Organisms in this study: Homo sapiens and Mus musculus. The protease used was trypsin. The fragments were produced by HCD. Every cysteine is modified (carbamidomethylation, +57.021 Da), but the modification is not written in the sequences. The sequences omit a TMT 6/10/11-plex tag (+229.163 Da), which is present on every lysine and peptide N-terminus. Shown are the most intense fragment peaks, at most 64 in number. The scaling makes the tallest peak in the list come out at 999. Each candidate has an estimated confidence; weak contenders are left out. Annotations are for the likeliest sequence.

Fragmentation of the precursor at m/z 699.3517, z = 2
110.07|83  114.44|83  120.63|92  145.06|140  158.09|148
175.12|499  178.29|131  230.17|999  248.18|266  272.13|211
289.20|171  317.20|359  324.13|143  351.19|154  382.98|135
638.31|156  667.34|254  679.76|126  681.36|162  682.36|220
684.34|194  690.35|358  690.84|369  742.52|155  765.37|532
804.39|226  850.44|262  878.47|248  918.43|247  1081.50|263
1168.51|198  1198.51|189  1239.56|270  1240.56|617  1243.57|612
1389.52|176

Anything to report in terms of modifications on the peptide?
No modifications to list.

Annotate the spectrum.
ion	m/z
y1	175.12
y7	690.35
y9	804.39
y10	918.43
y11	1081.50
b1	317.20
b6	765.37
b7	878.47
y1-NH3	158.09
y2-NH3	272.13
a1	289.20
precursor-NH3(2+)	690.84
whole tag	230.17

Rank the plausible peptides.
SYNGGGIGSSNR (confidence 99%)